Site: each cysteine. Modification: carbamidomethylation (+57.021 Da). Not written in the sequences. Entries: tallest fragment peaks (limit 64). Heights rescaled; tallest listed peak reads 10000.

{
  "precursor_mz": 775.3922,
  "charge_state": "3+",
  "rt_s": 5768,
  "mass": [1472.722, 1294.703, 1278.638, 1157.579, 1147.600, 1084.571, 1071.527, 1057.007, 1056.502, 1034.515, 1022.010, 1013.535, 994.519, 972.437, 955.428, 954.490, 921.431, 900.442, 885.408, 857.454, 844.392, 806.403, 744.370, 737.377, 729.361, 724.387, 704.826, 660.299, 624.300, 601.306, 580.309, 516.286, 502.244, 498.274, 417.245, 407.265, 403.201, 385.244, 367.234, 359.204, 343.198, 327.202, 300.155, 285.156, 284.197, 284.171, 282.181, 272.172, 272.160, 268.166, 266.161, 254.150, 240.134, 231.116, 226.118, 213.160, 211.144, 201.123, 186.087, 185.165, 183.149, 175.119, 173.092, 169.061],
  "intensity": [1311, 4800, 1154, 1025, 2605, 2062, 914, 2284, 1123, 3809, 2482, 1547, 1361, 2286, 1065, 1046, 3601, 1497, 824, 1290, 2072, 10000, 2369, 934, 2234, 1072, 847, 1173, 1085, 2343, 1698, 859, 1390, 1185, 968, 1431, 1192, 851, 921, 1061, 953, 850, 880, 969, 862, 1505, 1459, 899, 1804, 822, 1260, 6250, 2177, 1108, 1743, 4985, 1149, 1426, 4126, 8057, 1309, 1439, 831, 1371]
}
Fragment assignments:
284.17 y(2) +HK
502.24 y(4) +SM
744.37 y(6) +LE
857.45 y(7) +L
994.52 y(8) +H
1157.58 y(9) +Y
1472.72 y(12) +SDL
885.41 y(14)(2+) +CH
1056.50 y(18)(2+)
213.16 b(2) +IV
284.20 b(3) +A
385.24 b(4) +T
266.16 y(2)-H2O
367.23 b(4)-H2O
185.17 a(2)
254.15 internal-VAT-H2O
272.16 internal-VAT
343.20 internal-VATA
1057.01 y(18)(2+) M+1
Best candidate: IVATAVCHSDLYHLLESMHK
Confidence: very high
Modifications: only the fixed ones
Calculated monoisotopic mass: 2323.1453 Da
Cleavages seen: 11 of 19
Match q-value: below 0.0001

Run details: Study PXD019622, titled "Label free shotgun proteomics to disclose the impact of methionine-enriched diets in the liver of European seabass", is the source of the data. Origin (species): Dicentrarchus labrax. The sample: material: liver; time: 85 days of feeding. The enzyme used for digestion was trypsin. MS/MS acquired on Q Exactive.